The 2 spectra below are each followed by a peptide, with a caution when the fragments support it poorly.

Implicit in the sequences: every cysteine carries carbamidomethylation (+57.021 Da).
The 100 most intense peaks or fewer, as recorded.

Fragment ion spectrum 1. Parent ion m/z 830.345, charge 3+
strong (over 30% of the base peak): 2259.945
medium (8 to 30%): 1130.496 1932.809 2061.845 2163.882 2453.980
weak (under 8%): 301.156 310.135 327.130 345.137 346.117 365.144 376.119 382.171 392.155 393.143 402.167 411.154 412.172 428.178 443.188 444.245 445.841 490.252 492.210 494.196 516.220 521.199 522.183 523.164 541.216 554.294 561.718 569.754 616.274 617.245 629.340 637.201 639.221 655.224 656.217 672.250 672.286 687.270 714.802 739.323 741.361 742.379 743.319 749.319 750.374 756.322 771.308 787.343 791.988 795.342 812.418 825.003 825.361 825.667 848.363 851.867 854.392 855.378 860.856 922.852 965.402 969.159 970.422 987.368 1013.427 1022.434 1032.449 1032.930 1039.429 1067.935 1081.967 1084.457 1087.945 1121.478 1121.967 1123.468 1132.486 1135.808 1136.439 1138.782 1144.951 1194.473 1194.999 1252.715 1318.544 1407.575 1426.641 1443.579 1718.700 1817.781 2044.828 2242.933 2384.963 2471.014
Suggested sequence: DNPTEDVEYQCVADNCHSHAK
How sure: highly likely
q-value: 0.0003 | Species: Homo sapiens
Annotation:
y6 739.323
y9 1039.429
y10^2+ 569.754
y13^2+ 795.342
y14 1718.700
y15 1817.781
y16 1932.809
y17 2061.845
y18^2+ 1081.967
y19 2259.945
y19^2+ 1130.496
b3 327.130
b4 428.178
b6 672.250
b7 771.308
b19^2+ 1136.439
y10-NH3 1121.478
y17-NH3 2044.828
y17-H2O^2+ 1022.434
y19-NH3 2242.933
b4-NH3 411.154
b6-NH3 655.224
a7 743.319

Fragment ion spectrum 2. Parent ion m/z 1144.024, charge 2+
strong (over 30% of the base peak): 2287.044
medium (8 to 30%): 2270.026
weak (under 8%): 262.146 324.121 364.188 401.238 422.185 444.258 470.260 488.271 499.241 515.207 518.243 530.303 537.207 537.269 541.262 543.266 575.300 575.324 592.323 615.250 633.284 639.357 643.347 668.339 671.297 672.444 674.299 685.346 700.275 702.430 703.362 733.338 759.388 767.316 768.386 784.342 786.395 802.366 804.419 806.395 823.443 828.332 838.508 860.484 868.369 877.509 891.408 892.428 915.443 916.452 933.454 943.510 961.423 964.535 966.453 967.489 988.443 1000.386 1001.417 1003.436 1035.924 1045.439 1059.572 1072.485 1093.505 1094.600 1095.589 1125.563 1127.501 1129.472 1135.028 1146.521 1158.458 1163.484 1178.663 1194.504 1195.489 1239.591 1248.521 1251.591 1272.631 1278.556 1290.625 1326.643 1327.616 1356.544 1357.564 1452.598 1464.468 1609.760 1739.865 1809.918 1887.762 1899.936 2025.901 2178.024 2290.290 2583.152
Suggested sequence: QMEKDETVSDCSPHIANIGR
How sure: about even
Annotation:
y5 530.303
y8 877.509
y9 964.535
y11 1239.591
y12 1326.643
b8 961.423
b10 1163.484
y8-NH3 860.484
b4-H2O 499.241
b5-NH3 615.250
prec-H2O^2+ 1135.028
prec 2287.044

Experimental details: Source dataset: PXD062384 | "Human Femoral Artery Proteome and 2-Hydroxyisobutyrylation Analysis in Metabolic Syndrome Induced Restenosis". The sample under study is from Homo sapiens. The digesting enzyme was trypsin. Acquired on timsTOF Pro. The peak lists were processed by MaxQuant, which moves fragments of known charge to their 1+ m/z.